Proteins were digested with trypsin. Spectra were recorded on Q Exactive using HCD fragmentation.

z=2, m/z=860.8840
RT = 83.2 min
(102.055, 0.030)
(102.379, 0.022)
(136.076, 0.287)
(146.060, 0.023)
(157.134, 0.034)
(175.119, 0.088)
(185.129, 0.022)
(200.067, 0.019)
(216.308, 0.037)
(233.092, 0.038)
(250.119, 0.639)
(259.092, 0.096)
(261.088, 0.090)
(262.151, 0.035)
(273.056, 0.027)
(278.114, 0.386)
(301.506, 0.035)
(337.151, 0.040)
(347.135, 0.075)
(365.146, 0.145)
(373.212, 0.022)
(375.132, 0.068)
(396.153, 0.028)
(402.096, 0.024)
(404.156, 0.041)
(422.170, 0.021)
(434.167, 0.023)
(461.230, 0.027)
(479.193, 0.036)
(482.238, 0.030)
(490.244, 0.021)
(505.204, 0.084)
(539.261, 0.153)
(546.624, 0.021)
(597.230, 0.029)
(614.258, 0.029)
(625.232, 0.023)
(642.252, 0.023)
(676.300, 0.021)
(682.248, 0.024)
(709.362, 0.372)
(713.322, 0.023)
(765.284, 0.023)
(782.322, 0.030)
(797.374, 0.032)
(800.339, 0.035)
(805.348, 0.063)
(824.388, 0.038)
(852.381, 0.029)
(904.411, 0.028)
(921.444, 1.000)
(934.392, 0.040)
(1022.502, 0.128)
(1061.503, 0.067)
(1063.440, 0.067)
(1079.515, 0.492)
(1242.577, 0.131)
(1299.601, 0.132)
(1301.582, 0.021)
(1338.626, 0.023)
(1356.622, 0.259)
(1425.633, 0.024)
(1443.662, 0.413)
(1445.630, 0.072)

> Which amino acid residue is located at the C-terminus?
R = arginine.

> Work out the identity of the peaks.
175.119,y1
262.151,y2
482.238,y4
539.261,y5
709.362,y7
824.388,y8
921.444,y9
461.230,y9^2+
1022.502,y10
1079.515,y11
1242.577,y12
1299.601,y13
1356.622,y14
1443.662,y15
278.114,b2
365.146,b3
422.170,b4
479.193,b5
642.252,b6
904.411,y9-17
1061.503,y11-18
1338.626,y14-18
1425.633,y15-18
713.322,y15-18^2+
261.088,b2-17
347.135,b3-18
404.156,b4-18
625.232,b6-17
682.248,b7-17
782.322,b8-18
250.119,a2
337.151,a3
614.258,a6
852.381,prec-17^2+
136.076,Y immonium

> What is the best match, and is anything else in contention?
  NYSGGYGTPDGLGGYSR, probability 0.99

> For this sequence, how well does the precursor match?
Taking 860.8817 as the calculated m/z, the error equals +2.7 ppm.

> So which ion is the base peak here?
Peak m/z 921.444 -> y9: the last 9 residues (PDGLGGYSR), charge 1+.

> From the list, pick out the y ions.
y1, y2, y4, y5, y7, y8, y9, y10, y11, y12, y13, y14 and y15.